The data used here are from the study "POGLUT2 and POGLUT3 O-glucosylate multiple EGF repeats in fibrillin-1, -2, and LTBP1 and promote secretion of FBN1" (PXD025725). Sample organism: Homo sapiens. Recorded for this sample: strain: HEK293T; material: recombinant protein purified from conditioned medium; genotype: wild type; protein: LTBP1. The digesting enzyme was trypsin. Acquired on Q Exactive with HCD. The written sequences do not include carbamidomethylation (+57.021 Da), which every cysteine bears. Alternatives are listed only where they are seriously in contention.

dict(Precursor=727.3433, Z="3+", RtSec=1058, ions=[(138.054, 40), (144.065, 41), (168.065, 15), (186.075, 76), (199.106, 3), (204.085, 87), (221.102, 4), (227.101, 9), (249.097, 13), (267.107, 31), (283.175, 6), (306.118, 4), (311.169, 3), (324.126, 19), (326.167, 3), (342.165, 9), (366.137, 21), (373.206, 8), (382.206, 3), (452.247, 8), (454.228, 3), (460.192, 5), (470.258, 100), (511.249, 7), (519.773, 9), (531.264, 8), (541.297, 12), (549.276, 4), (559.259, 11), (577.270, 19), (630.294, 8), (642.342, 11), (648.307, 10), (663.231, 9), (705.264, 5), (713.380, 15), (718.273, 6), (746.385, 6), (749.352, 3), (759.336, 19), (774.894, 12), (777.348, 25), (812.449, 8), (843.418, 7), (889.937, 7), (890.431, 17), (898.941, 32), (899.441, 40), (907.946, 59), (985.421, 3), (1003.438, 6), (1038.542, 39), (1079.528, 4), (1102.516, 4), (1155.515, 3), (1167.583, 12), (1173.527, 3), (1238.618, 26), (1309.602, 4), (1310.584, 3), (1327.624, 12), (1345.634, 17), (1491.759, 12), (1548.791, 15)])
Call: EHGPGVAEPEVAT(O-HexNAc1Hex1)APPEK
Probability correct: 90%
Modifications: O-linked sugar of composition HexNAc1Hex1 on T13 | Chemical formula: C93H146N22O38 | Monoisotopic mass: 2179.0168 Da | Bond coverage: 12 of 17 | Neutral mass: 2179.008 Da | Order taken from the database: P4-V6, P9-E10, P16-K18
Assignments:
m/z 138.054: oxonium HexNAc fragment
m/z 144.065: oxonium HexNAc fragment
m/z 168.065: oxonium HexNAc-2H2O
m/z 186.075: oxonium HexNAc-H2O
m/z 199.106: EP-CO internal
m/z 204.085: oxonium HexNAc
m/z 227.101: EP internal
m/z 249.097: b2-H2O
m/z 267.107: b2
m/z 306.118: b3-H2O
m/z 311.169: GPGV internal
m/z 324.126: b3
m/z 326.167: PEV internal
m/z 366.137: oxonium HexHexNAc
m/z 373.206: y3
m/z 452.247: y4-H2O
m/z 454.228: PGVAE internal
m/z 460.192: b5-H2O
m/z 470.258: y4
m/z 519.773: y10 2+
m/z 541.297: y5
m/z 549.276: a6
m/z 559.259: b6-H2O
m/z 577.270: b6
m/z 630.294: b7-H2O
m/z 642.342: y6
m/z 648.307: b7
m/z 713.380: y7
m/z 746.385: y15 2+
m/z 749.352: a8
m/z 759.336: b8-H2O
m/z 774.894: y16 2+
m/z 777.348: b8
m/z 812.449: y8
m/z 843.418: y17 2+
m/z 907.946: Y0 2+
m/z 1003.438: b10
m/z 1038.542: y10
m/z 1102.516: b11
m/z 1167.583: y11
m/z 1238.618: y12
m/z 1327.624: b14-H2O
m/z 1345.634: b14
m/z 1491.759: y15
m/z 1548.791: y16